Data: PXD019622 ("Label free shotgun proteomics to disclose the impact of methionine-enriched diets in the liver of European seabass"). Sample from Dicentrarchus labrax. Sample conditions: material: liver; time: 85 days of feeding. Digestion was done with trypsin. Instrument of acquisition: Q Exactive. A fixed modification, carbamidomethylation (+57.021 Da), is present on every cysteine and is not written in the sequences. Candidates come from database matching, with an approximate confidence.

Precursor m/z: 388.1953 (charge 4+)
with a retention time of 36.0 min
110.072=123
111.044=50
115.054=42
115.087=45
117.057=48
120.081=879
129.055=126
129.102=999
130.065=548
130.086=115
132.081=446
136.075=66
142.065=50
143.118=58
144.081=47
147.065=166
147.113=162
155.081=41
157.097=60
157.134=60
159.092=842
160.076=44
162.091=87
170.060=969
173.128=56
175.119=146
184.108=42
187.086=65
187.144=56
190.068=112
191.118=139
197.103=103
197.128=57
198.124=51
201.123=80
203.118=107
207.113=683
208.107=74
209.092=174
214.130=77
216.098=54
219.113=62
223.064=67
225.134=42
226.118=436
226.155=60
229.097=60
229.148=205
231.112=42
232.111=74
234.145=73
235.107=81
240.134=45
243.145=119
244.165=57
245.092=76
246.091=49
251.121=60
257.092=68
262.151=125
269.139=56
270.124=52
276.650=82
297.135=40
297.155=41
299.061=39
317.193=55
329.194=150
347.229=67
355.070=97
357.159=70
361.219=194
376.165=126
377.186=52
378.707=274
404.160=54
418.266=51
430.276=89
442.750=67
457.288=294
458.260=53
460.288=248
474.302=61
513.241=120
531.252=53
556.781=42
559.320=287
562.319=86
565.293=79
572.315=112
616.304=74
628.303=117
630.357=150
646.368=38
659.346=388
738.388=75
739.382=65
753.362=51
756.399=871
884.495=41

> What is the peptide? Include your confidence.
WSFMNKPSDGRPK (very high, 99%)

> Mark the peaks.
imm(F) 120.08
y1-H2O 129.10
y1-NH3 130.09
y1 147.11
imm(W) 159.09
y2-H2O 226.16
y4++ 229.15
y2 244.17
y7++ 378.71
y8++ 442.75
y4 457.29
internal PSDGR 513.24
y10-NH3++ 556.78
y10++ 565.29
y5 572.32
y6 659.35
y7-H2O 738.39
y7 756.40
y8 884.50

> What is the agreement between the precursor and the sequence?
Theoretical m/z 388.1950; mass error +0.9 ppm.

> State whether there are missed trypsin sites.
Count: 0.